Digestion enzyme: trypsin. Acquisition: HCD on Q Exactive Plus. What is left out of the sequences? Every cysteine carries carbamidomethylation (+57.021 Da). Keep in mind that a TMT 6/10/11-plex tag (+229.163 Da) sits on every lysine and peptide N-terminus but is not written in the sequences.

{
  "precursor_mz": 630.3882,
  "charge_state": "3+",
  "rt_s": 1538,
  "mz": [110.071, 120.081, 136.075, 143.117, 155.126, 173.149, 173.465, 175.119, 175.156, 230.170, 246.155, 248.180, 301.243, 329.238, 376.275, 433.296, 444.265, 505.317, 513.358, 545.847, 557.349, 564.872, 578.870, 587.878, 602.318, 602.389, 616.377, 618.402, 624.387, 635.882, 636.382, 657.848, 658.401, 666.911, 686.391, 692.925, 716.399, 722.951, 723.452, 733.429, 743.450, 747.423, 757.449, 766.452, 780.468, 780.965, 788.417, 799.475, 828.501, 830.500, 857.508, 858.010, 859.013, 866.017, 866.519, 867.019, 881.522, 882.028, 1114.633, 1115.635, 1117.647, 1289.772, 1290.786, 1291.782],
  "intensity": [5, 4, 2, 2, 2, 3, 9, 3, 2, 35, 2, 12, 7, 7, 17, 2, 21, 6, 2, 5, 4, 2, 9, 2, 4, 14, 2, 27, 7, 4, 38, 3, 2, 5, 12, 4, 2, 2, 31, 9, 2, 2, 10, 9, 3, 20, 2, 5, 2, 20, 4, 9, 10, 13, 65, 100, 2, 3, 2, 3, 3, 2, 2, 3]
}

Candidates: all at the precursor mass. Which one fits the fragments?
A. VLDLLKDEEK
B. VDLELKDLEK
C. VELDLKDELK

B.

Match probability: 99%
What each peak is: 230.170 whole tag; 301.243 a1; 329.238 b1; 376.275 y1; 444.265 b2; 505.317 y2; 545.847 y5++; 557.349 b3; 578.870 b6++; 602.389 y6++; 618.402 y3; 624.387 precursor-H2O+++; 636.382 b7++; 658.401 y7-NH3++; 666.911 y7++; 686.391 b4; 692.925 b8++; 716.399 y4-NH3; 723.452 y8++; 733.429 y4; 757.449 b9++; 780.965 y9++; 799.475 b5